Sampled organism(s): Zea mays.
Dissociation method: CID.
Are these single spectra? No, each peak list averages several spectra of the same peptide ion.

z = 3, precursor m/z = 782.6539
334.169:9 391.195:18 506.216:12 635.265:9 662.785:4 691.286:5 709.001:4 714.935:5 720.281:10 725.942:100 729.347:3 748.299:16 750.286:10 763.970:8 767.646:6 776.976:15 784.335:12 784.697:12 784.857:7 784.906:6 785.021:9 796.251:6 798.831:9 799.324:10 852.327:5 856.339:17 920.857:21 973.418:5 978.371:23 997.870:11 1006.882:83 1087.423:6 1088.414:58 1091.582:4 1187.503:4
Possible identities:
  GLYGDEDTNGHVDN[+0.9840]MC[+57.0215]C[+57.0215]FIK - 80%
  GLYGDEDTN[+0.9840]GHVDNMC[+57.0215]C[+57.0215]FIK - 15%
What each peak is (top candidate): 1088.414 (y8), 1187.503 (y9 +V), 662.785 (y10^2+ +H), 691.286 (y11^2+ +G), 748.299 (y12^2+ +N), 798.831 (y13^2+ +T), 856.339 (y14^2+ +D), 920.857 (y15^2+ +E), 978.371 (y16^2+ +D), 1006.882 (y17^2+ +G), 725.942 (y18^3+ +Y), 334.169 (b3 +GLY), 391.195 (b4 +G), 506.216 (b5 +D), 635.265 (b6 +E), 750.286 (b7 +D), 997.870 (y17-H2O^2+), 776.976 (p-NH3^3+), 799.324 (y13^2+ 13C)